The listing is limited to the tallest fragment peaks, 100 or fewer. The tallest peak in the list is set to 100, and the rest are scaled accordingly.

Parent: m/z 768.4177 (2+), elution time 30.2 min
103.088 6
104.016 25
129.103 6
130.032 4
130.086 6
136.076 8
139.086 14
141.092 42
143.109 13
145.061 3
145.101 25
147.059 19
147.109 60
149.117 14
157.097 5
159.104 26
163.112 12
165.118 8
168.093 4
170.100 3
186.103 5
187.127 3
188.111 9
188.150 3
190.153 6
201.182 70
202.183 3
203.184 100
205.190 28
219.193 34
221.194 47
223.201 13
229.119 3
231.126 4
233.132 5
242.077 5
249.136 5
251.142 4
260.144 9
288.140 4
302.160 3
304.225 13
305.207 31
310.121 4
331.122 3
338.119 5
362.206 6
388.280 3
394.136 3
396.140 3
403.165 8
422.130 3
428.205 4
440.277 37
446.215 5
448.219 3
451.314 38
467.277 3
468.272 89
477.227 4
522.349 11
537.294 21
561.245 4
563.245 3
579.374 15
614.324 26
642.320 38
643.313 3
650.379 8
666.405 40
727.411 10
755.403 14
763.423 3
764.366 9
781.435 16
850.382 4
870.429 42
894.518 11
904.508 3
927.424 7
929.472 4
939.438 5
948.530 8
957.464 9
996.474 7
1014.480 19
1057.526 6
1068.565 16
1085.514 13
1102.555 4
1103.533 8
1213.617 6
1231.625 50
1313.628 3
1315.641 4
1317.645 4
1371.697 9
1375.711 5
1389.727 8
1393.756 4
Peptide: [+304.2054]-YC[+71.0371]LDSGAK[+304.2054] - high, 90%
Modified residues: an iTRAQ 8-plex tag on the N-terminus, propionamide on C2 and an iTRAQ 8-plex tag on K8
Chemical formula: C53[13C]14H110N16[15N]2O20S
Precursor error: -4.3 ppm
Cleavages seen: 7 of 7
From protein: Phosphoglycerate kinase (PGK1, A0A452E122)
Residues: 56-63
Species: Capra hircus
Observed mass: 1534.821 Da
Residues the ladder does not order: none
Peak assignments: 451.314 = y1; 522.349 = y2; 579.374 = y3; 666.405 = y4; 781.435 = y5; 894.518 = y6; 1068.565 = y7; 468.272 = b1; 642.320 = b2; 755.403 = b3; 870.429 = b4; 957.464 = b5; 1014.480 = b6; 1085.514 = b7; 763.423 = y5-H2O; 939.438 = b5-H2O; 996.474 = b6-H2O; 440.277 = a1; 614.324 = a2; 727.411 = a3; 929.472 = a5; 1057.526 = a7; 331.122 = internal DSGA; 403.165 = internal C[+71.0371]LD; 136.076 = imm(Y)

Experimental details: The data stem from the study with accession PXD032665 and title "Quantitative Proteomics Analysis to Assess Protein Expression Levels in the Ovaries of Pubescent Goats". The biological source of the sample is Capra hircus. The sample: strain: Anhui white goat; material: ovary; itraq mix: prepubertal and pubertal ovaries. Proteins were subjected to digestion with trypsin. Tandem mass spectra were obtained on Q Exactive HF.